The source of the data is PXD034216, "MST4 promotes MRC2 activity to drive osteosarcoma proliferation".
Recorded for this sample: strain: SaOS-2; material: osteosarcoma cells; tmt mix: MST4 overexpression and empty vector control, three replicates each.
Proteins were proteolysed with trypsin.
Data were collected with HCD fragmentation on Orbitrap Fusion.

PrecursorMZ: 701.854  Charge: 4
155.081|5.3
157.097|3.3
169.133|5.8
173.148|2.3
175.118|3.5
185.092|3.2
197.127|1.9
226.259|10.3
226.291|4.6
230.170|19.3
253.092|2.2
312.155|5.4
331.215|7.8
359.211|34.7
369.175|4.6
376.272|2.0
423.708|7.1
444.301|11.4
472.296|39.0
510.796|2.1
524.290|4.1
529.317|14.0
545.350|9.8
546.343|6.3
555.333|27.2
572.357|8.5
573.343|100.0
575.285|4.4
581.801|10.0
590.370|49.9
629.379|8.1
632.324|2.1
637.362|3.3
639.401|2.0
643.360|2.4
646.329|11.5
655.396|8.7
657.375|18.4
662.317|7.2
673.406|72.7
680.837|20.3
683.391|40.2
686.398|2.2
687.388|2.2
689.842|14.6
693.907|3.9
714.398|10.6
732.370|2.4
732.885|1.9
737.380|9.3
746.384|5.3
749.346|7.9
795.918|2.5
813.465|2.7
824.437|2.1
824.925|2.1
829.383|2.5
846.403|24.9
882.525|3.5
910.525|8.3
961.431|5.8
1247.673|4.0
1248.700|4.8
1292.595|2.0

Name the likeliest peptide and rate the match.
[+229.1629]-AGSPTAPVHDESLVGPVDPSSGQQSR
Certainty: almost certain, 99%
Not ruled out: n/a

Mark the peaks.
- y8, 846.40
- b12-H2O 2+, 680.84
- intact tag, 230.17
- b12 2+, 689.84
- b11 2+, 646.33
- b6, 714.40
- b10 2+, 581.80
- b13-H2O 2+, 737.38
- b8, 910.53
- y7, 749.35
- y6, 662.32
- y8 2+, 423.71
- y9, 961.43
- int(PVD), 312.16
- b13 2+, 746.38
- int(GPVD), 369.18
- y5, 575.29
- b9 2+, 524.29
- y1, 175.12
- a8, 882.53
- y8-NH3, 829.38
- b14 2+, 795.92
- b5, 643.36
- a6, 686.40
- b15 2+, 824.44

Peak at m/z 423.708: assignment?
What appears at m/z 423.708 is y8 2+, namely the last 8 residues (PSSGQQSR), charge 2+.

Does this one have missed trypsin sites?
No.

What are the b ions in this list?
b5, b6, b8, b9, b10, b11, b12, b13, b14 and b15.